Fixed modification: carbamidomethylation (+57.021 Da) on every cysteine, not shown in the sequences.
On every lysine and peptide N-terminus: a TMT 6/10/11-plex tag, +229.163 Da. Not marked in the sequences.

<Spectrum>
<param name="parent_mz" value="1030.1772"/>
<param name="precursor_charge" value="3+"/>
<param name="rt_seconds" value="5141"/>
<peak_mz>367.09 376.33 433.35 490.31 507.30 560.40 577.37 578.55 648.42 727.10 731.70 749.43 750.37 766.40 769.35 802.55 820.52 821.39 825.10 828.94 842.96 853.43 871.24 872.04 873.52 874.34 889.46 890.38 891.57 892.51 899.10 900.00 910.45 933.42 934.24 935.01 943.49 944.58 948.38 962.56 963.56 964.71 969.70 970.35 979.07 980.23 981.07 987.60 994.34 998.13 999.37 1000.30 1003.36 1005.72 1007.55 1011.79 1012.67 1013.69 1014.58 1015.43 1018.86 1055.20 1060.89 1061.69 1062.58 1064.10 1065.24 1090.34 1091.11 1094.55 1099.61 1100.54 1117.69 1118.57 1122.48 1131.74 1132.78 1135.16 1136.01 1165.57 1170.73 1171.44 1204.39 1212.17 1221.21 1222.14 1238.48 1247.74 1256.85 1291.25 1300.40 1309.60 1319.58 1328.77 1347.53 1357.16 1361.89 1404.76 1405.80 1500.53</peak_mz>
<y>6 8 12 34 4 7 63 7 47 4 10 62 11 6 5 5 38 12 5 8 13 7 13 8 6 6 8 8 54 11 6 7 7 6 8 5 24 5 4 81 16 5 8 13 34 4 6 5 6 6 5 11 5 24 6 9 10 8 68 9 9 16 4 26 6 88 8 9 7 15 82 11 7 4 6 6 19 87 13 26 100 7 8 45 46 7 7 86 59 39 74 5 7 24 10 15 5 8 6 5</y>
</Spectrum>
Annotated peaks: 376.33 (y1) | 433.35 (y2) | 490.31 (y3) | 560.40 (y4-NH3) | 577.37 (y4) | 578.55 (y4 13C) | 648.42 (y5) | 749.43 (y6) | 750.37 (y6 13C) | 766.40 (b8) | 769.35 (b19^2) | 802.55 (y7-H2O) | 820.52 (y7) | 821.39 (y7 13C) | 842.96 (b20^2) | 853.43 (b9) | 871.24 (b21^2) | 873.52 (y8-H2O) | 891.57 (y8) | 892.51 (y8 13C) | 900.00 (b22^2) | 910.45 (b10) | 934.24 (y21^2) | 943.49 (b23^2) | 962.56 (y9) | 963.56 (y9 13C) | 979.07 (b24^2) | 998.13 (y23^2) | 1005.72 (b25-H2O^2) | 1007.55 (b11) | 1014.58 (b25^2) | 1055.20 (b26-H2O^2) | 1061.69 (y10) | 1062.58 (y10 13C) | 1064.10 (b26^2) | 1090.34 (y25^2) | 1094.55 (b12) | 1099.61 (b27^2) | 1132.78 (y11) | 1135.16 (b28^2) | 1165.57 (b13) | 1170.73 (b29^2) | 1212.17 (b30-H2O^2) | 1221.21 (b30^2) | 1247.74 (y30^2) | 1256.85 (b31^2) | 1291.25 (b32-H2O^2) | 1300.40 (b32^2) | 1309.60 (b15) | 1328.77 (b33^2) | 1357.16 (b34^2) | 1361.89 (y34^2) | 1404.76 (y15) | 1405.80 (y15 13C)
Best hit: HGGGGGGGSGPSAGSGGGGFGGSAAVAAATASGGK (0.99)
Modifications: only the fixed ones | Molecular formula: C121[13C]8H204N40[15N]2O46 | Calculated mass: 3087.5124 Da | Bond coverage: 26 of 34 | From protein: Polycomb protein SUZ12 (SUZ12, Q15022)

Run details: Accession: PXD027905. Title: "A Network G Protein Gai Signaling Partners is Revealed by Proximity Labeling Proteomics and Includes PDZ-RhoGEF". The material is from Homo sapiens. enzyme=trypsin. Data were collected with CID fragmentation on Orbitrap Fusion. Fragment tolerance: 0.5 m/z.